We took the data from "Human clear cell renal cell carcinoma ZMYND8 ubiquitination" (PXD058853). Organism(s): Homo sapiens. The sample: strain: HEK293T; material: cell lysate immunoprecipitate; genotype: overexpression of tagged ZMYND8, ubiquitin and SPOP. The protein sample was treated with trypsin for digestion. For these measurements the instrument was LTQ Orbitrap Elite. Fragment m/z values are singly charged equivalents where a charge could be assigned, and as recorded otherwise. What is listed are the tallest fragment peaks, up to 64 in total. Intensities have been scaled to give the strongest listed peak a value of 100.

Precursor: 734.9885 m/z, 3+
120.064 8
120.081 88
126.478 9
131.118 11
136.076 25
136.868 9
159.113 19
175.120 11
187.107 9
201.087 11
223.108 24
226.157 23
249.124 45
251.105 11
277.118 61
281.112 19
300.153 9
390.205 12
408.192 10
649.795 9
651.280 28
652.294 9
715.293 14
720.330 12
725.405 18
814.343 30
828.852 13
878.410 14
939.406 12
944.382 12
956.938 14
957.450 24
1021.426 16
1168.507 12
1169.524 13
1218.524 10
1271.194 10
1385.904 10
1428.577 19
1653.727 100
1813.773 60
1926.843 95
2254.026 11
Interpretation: FELC(cam)PKPDLC(cam)EYGDAC(cam)TK (probable)
Molecular formula: C94H143N23O32S3; Calculated mass: 2201.9432 Da; Precursor error: +0.2 ppm; Share of listed intensity explained: 61%; Species: Homo sapiens; Precursor neutral mass: 2201.944 Da; Stretches of unproven order: F1-E2, P5-K6, P7-E11, G13-A15, C16-K18
Matched peaks: 408.192 (y3), 651.280 (y6), 814.343 (y7), 1428.577 (y12), 1653.727 (y14), 1813.773 (y15), 1926.843 (y16), 277.118 (b2), 390.205 (b3), 249.124 (a2), 226.157 (int PK), 120.081 (Imm-F), 136.076 (Imm-Y)